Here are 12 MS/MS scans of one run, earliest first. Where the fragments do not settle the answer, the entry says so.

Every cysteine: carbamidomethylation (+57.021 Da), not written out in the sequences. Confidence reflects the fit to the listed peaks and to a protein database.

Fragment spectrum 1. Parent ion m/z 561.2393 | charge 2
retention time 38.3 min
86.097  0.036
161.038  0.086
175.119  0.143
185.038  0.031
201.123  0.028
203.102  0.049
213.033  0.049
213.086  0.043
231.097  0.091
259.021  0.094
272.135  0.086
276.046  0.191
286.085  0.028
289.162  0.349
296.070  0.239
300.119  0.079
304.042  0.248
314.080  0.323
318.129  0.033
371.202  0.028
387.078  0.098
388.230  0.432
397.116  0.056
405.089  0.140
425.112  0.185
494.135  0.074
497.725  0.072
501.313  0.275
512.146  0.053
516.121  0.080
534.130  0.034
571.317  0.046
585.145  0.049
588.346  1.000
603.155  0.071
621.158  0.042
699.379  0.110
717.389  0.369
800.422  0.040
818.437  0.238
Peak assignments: nothing assigned
Peptide call: unassigned

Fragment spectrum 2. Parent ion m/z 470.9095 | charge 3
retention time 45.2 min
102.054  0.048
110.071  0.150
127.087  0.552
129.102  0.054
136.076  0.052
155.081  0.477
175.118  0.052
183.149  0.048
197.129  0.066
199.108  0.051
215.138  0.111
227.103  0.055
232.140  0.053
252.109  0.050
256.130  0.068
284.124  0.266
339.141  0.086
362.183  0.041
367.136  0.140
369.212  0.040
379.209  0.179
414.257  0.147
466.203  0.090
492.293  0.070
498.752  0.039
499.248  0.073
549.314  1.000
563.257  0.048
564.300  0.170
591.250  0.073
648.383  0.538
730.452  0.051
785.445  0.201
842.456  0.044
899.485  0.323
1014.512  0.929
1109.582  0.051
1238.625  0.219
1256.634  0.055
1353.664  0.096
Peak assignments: nothing assigned
Peptide call: unknown

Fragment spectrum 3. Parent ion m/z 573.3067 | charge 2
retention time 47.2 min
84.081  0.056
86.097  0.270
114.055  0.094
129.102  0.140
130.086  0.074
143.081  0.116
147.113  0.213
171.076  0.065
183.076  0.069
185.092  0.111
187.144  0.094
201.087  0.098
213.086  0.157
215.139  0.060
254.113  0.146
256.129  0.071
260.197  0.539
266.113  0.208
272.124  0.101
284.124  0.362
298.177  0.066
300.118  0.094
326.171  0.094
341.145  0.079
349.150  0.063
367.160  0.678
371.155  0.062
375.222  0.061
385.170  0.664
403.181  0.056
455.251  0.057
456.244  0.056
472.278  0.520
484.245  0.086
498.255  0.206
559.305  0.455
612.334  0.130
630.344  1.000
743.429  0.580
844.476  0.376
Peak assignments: nothing assigned
Peptide call: unidentified

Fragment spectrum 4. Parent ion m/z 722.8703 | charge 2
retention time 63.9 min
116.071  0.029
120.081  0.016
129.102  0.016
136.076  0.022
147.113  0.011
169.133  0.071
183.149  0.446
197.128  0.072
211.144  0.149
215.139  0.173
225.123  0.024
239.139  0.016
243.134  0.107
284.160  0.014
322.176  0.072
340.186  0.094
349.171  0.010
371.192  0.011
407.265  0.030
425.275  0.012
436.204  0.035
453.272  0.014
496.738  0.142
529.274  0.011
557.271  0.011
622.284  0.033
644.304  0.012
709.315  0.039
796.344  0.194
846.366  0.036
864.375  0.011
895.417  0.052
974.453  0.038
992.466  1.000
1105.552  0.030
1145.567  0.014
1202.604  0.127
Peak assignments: nothing assigned
Peptide call: unassigned

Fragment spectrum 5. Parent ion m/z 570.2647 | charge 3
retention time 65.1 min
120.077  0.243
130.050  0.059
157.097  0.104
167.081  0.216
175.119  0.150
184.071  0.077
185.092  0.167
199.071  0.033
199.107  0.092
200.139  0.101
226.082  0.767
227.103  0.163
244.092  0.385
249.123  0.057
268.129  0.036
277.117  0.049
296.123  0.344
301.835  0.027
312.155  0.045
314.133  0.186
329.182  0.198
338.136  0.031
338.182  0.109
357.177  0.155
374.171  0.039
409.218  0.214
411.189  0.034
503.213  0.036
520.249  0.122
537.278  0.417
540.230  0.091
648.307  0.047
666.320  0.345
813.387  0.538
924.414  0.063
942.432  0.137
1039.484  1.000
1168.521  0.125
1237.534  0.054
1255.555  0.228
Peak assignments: nothing assigned
Peptide call: no confident match

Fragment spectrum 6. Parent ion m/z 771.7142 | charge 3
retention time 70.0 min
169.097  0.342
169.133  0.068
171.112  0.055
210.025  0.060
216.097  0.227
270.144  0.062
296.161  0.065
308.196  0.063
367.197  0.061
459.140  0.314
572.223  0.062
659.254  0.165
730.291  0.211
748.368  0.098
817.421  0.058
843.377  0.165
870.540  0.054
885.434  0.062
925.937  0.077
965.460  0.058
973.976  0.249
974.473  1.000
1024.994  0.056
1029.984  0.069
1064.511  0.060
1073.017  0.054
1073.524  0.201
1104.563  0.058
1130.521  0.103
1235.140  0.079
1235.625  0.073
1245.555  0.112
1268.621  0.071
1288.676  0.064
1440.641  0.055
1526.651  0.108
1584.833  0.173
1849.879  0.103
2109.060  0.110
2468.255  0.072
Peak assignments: nothing assigned
Peptide call: none found

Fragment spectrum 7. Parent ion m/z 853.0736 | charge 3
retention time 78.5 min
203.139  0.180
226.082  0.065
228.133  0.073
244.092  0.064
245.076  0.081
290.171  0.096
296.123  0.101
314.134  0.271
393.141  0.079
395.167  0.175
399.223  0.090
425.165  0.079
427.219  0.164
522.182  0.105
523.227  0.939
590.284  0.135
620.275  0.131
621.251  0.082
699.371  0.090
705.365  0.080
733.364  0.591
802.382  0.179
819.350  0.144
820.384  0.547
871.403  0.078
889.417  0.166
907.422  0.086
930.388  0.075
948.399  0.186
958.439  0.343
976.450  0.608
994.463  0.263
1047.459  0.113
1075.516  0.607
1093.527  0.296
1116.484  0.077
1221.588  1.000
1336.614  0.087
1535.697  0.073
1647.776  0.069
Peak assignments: nothing assigned
Peptide call: no peptide assigned

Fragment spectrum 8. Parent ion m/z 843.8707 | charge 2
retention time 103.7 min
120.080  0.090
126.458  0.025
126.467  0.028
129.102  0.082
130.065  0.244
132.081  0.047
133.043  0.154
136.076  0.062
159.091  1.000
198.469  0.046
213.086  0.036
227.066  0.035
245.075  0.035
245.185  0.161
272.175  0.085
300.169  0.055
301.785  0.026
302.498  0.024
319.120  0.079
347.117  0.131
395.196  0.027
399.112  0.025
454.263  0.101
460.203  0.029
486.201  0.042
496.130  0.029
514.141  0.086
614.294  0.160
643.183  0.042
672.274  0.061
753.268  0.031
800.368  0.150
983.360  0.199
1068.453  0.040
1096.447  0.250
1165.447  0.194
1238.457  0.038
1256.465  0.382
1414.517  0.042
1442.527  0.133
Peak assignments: nothing assigned
Peptide call: none found

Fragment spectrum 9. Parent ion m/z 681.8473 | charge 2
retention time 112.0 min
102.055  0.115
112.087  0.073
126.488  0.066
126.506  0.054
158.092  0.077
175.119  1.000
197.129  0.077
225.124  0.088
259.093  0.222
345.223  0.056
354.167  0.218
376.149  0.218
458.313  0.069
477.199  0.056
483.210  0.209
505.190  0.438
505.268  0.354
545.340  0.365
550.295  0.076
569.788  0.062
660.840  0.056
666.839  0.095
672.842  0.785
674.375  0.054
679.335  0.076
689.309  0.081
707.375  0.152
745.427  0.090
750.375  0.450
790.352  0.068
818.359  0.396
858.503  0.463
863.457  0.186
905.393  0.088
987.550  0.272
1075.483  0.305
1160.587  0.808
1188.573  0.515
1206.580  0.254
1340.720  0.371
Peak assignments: nothing assigned
Peptide call: none found

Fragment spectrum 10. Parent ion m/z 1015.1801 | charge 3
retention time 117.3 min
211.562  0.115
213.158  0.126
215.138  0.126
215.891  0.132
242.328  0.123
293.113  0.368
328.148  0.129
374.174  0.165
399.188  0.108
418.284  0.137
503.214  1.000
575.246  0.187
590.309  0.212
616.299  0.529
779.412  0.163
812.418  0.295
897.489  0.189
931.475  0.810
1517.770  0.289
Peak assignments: nothing assigned
Peptide call: unknown

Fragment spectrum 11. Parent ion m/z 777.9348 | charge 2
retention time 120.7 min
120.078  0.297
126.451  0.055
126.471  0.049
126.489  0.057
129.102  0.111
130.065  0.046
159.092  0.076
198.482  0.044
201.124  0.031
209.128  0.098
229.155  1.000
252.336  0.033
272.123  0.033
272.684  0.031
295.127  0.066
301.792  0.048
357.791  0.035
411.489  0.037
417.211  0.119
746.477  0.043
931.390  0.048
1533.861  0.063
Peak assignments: nothing assigned
Peptide call: unidentified

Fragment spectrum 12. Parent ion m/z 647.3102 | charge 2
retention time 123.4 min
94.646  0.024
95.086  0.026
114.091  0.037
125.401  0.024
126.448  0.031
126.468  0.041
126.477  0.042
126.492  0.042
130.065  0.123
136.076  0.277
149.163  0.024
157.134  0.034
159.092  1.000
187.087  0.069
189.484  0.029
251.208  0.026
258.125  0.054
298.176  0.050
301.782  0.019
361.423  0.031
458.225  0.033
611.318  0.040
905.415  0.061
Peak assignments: nothing assigned
Peptide call: none found

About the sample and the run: The biological material was derived from Sordaria macrospora. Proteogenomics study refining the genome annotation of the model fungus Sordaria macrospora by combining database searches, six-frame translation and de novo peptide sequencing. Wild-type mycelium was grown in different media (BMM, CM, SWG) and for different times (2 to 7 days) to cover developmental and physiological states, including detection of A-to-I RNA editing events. Sample details: strain: R19027 (wild type); genotype: wild type; genome: PRJNA391581; material: mycelium; time: 7 days; medium: BMM liquid medium; method: trypsin digestion, pH 8. Digest: trypsin.